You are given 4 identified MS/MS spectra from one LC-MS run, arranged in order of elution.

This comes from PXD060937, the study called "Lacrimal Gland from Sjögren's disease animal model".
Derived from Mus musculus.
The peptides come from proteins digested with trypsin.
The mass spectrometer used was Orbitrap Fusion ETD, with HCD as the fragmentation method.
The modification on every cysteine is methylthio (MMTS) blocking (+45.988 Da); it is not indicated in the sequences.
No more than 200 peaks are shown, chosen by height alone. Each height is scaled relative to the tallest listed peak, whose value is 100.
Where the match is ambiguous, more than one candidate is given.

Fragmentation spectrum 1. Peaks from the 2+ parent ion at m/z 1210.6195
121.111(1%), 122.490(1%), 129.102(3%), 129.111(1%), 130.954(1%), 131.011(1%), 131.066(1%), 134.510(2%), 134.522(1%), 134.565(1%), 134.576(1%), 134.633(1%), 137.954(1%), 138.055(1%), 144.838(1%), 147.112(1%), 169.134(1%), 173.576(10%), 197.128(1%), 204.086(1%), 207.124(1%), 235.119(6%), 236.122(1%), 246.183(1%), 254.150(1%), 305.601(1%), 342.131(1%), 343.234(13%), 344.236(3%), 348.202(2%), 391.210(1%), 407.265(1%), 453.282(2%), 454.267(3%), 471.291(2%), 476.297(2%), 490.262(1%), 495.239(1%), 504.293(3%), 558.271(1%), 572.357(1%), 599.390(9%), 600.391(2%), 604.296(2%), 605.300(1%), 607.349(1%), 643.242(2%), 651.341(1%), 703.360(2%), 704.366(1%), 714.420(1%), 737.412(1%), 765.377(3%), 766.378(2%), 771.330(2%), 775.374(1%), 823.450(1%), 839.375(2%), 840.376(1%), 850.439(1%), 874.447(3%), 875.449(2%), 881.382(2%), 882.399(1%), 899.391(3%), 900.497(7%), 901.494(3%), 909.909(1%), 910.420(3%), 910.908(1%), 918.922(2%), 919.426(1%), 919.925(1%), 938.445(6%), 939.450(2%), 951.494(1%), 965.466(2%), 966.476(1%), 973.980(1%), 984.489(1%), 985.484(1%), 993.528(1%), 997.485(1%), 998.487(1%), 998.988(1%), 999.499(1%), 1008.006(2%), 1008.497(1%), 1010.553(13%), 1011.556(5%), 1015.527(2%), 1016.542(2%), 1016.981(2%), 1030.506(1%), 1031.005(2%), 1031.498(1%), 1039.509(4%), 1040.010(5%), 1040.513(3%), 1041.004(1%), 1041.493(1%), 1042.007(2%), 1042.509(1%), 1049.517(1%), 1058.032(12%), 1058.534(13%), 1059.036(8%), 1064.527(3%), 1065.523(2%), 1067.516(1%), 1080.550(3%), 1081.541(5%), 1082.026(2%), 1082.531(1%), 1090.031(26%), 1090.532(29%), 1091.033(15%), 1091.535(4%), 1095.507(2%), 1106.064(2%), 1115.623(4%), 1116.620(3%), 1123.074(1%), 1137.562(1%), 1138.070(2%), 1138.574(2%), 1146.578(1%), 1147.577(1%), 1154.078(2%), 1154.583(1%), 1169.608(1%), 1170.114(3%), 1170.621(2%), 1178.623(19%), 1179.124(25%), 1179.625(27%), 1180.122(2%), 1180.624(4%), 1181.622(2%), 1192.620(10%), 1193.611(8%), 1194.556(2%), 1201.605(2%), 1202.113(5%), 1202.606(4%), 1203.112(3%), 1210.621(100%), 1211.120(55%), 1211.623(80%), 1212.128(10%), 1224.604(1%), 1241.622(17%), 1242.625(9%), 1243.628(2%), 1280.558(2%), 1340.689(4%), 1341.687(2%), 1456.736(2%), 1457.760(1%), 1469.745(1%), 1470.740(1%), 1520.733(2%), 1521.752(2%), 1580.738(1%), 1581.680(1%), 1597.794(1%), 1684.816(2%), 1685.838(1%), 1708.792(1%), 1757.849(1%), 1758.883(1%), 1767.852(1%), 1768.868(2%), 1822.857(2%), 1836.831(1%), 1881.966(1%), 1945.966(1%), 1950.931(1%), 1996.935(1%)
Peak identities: {"147.112": "y1 +K", "246.183": "y2 +V", "343.234": "y3 +P", "471.291": "y4 +Q", "599.390": "y5 +K", "714.420": "y6 +D", "900.497": "y7 +W", "1015.527": "y8 +D", "1241.622": "y10 +PE", "1340.689": "y11 +V", "1469.745": "y12 +E", "1597.794": "y13 +Q", "1684.816": "y14 +S", "1090.031": "y18 2+", "1154.078": "y19 2+ +K", "476.297": "b4", "823.450": "b7 +LM[Oxidation]S", "951.494": "b8 +Q", "1080.550": "b9 +E", "703.360": "b12 2+ +VPE", "1520.733": "b13 +D", "1039.509": "b17 2+", "1137.562": "b19 2+ +PV", "129.102": "y1-H2O", "453.282": "y4-H2O", "454.267": "y4-NH3", "998.487": "y8-NH3", "1224.604": "y10-NH3", "1580.738": "y13-NH3", "1767.852": "y15-CH4SO", "1058.032": "y18-CH4SO 2+", "572.357": "b5-NH3", "1115.623": "b10-CH4SO", "1757.849": "b15-CH4SO", "1030.506": "b17-H2O 2+", "1031.005": "b17-NH3 2+", "1178.623": "parent-CH4SO 2+", "1201.605": "parent-H2O 2+", "1202.113": "parent-NH3 2+", "1210.621": "parent 2+", "342.131": "PED internal", "348.202": "PHL internal", "495.239": "PHLM[Oxidation] internal", "558.271": "WDKQ internal", "771.330": "PEDWDK internal", "344.236": "y3 M+1", "600.391": "y5 M+1", "901.494": "y7 M+1", "999.499": "y8-NH3 M+1", "1031.498": "b17-NH3 2+ M+1", "1040.010": "b17 2+ M+1", "1040.513": "b17 2+ M+2", "1058.534": "y18-CH4SO 2+ M+1", "1059.036": "y18-CH4SO 2+ M+2", "1090.532": "y18 2+ M+1", "1091.033": "y18 2+ M+2", "1091.535": "y18 2+ M+3", "1116.620": "b10-CH4SO M+1", "1138.070": "b19 2+ M+1", "1138.574": "b19 2+ M+2", "1154.583": "y19 2+ M+1", "1179.124": "parent-CH4SO 2+ M+1", "1179.625": "parent-CH4SO 2+ M+2", "1180.122": "parent-CH4SO 2+ M+3", "1202.606": "parent-NH3 2+ M+1", "1203.112": "parent-NH3 2+ M+2", "1211.120": "parent 2+ M+1", "1211.623": "parent 2+ M+2", "1212.128": "parent 2+ M+3", "1242.625": "y10 M+1", "1243.628": "y10 M+2", "1341.687": "y11 M+1", "1470.740": "y12 M+1", "1768.868": "y15-CH4SO M+1"}
Candidate: IKPHLM[Oxidation]SQEVPEDWDKQPVK 0.99
Error: +1.6 ppm | Explained intensity: 75% | Precursor neutral mass: 2419.224 Da

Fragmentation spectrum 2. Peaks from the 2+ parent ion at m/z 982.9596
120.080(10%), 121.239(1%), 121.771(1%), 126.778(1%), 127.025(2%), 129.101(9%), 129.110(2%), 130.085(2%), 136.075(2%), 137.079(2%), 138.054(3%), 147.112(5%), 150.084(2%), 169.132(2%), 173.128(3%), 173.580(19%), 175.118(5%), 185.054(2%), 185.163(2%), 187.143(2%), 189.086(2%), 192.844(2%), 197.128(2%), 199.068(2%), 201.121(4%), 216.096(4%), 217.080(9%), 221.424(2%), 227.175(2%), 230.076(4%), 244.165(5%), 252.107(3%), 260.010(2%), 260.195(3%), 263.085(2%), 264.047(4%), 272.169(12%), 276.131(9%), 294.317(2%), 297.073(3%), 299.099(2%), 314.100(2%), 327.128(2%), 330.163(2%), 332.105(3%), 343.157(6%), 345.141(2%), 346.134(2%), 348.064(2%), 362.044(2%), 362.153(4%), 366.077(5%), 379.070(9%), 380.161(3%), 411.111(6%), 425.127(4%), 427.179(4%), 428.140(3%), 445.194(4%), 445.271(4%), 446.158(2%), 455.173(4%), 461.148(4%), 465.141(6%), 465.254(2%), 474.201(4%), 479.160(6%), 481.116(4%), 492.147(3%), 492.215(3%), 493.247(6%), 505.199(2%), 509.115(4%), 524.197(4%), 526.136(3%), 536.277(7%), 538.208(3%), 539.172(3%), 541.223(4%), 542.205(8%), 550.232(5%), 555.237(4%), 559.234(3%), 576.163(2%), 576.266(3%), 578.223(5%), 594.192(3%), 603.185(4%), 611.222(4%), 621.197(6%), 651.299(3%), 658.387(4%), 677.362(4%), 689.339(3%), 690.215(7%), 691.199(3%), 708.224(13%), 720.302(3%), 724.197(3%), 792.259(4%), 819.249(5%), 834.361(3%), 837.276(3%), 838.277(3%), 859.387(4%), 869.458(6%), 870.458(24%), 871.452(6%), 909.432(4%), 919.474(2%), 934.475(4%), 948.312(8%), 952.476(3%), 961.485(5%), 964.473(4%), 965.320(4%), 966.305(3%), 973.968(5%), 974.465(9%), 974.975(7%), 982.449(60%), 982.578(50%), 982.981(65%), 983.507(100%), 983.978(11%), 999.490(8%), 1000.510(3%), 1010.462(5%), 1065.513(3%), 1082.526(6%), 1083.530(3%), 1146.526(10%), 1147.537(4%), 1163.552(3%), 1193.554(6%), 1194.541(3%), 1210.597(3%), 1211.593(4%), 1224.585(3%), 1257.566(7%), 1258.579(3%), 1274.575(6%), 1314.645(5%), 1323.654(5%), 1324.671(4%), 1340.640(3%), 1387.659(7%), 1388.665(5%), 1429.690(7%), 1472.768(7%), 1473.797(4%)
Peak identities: {"147.112": "y1 +K", "260.195": "y2 +L", "445.271": "y4 +NA", "658.387": "y6 +NV", "870.458": "y8 +PD", "999.490": "y9 +E", "1146.526": "y10 +M[Oxidation]", "1274.575": "y11 +Q", "1387.659": "y12 +L", "263.085": "b2 +IC", "479.160": "b4 +SE", "578.223": "b5 +V", "129.101": "y1-H2O", "130.085": "y1-NH3", "1210.597": "y11-CH4SO", "1257.566": "y11-NH3", "332.105": "b3-H2O", "461.148": "b4-H2O", "550.232": "a5", "973.968": "parent-H2O 2+", "974.465": "parent-H2O 2+ M+1", "974.975": "parent-H2O 2+ M+2", "1147.537": "y10 M+1", "1211.593": "y11-CH4SO M+1", "1258.579": "y11-NH3 M+1", "1388.665": "y12 M+1"}
Candidate: ICSEVLQM[Oxidation]EPDNVNALK 0.99
Error: -0.3 ppm | Explained intensity: 17% | Precursor neutral mass: 1963.905 Da

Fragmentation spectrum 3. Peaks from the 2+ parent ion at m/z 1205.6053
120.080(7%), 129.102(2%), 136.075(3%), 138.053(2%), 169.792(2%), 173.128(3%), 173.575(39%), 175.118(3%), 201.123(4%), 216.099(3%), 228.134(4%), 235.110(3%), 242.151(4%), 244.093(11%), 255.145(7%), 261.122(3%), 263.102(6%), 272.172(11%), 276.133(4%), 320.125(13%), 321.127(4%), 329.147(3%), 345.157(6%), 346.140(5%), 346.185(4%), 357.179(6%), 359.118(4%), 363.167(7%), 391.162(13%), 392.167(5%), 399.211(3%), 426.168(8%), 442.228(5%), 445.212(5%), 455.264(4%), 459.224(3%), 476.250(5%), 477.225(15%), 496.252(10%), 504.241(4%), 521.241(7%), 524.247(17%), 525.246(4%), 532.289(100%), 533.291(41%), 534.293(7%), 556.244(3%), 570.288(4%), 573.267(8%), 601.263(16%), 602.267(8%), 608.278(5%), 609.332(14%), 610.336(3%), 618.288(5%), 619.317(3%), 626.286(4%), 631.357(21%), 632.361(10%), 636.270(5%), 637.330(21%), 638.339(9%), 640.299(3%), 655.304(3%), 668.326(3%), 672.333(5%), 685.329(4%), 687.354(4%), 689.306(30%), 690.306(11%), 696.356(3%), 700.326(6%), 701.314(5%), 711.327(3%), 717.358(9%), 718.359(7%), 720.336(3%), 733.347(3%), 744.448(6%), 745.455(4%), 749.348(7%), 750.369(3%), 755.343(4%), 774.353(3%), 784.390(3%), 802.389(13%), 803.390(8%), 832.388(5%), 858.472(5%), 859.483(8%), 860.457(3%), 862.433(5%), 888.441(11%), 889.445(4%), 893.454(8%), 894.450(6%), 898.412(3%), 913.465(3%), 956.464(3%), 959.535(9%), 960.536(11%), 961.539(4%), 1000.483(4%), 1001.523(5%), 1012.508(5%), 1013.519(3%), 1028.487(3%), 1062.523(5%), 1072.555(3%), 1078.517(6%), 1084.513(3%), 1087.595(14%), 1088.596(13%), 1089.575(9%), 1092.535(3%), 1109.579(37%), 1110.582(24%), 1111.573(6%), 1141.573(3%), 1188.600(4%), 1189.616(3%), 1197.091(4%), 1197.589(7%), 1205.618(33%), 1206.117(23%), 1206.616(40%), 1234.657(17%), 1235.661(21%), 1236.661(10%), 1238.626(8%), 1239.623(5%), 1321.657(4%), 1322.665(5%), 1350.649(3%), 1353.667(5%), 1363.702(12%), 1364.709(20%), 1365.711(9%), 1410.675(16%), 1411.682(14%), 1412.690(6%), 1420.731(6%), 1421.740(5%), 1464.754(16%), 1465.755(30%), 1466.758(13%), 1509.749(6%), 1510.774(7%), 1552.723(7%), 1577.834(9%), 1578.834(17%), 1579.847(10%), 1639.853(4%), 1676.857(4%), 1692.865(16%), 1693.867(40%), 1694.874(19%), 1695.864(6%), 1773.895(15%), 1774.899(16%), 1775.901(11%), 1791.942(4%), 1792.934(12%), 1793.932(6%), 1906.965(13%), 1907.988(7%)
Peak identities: {"175.118": "y1 +R", "272.172": "y2 +P", "532.289": "y4 +PY", "631.357": "y5 +V", "744.448": "y6 +L", "959.535": "y8 +TN", "1087.595": "y9 +Q", "1234.657": "y10 +F", "1363.702": "y11 +E", "1464.754": "y12 +T", "1577.834": "y13 +L", "1692.865": "y14 +D", "1791.942": "y15 +V", "263.102": "b2 +FD", "320.125": "b3 +G", "391.162": "b4 +A", "504.241": "b5 +L", "618.288": "b6 +N", "717.358": "b7 +V", "832.388": "b8 +D", "255.145": "y2-NH3", "1001.523": "y17-NH3 2+", "601.263": "b6-NH3", "700.326": "b7-NH3", "235.110": "a2", "363.167": "a4", "476.250": "a5", "242.151": "GAL internal", "244.093": "DGA internal", "329.147": "NVD internal", "357.179": "DGAL internal", "442.228": "LNVD internal", "120.080": "imm F", "136.075": "imm Y", "321.127": "b3 M+1", "392.167": "b4 M+1", "533.291": "y4 M+1", "534.293": "y4 M+2", "602.267": "b6-NH3 M+1", "632.361": "y5 M+1", "718.359": "b7 M+1", "745.455": "y6 M+1", "960.536": "y8 M+1", "961.539": "y8 M+2", "1088.596": "y9 M+1", "1235.661": "y10 M+1", "1236.661": "y10 M+2", "1364.709": "y11 M+1", "1365.711": "y11 M+2", "1465.755": "y12 M+1", "1466.758": "y12 M+2", "1578.834": "y13 M+1", "1579.847": "y13 M+2", "1693.867": "y14 M+1", "1694.874": "y14 M+2", "1695.864": "y14 M+3", "1792.934": "y15 M+1", "1793.932": "y15 M+2"}
Candidate: FDGALNVDLTEFQTNLVPYPR as its M+1 isotope 0.90
Explained intensity: 46% | Precursor neutral mass: 2409.196 Da (M+1 peak)

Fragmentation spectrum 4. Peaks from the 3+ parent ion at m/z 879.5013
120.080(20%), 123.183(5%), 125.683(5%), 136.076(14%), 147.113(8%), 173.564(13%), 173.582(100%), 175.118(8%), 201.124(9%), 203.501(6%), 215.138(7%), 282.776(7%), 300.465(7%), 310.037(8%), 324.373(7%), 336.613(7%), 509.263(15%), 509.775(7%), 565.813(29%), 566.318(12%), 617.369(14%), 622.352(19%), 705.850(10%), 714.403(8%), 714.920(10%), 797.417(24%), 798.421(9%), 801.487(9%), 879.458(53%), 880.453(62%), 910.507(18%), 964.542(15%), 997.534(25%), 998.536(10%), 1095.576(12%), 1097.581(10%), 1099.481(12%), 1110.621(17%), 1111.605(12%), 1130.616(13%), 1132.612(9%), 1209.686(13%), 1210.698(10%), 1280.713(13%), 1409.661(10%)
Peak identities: {"175.118": "y1 +R", "797.417": "y7", "910.507": "y8 +L", "997.534": "y9 +S", "1110.621": "y10 +I", "1209.686": "y11 +V", "1280.713": "y12 +A", "1130.616": "b11", "801.487": "y15-H2O 2+", "120.080": "imm F", "798.421": "y7 M+1", "998.536": "y9 M+1", "1210.698": "y11 M+1"}
Candidate: M[Oxidation]DGVSTAILLLLLAVISLSLTFSSR 0.90
Error: -1.9 ppm | Explained intensity: 26% | Precursor neutral mass: 2635.482 Da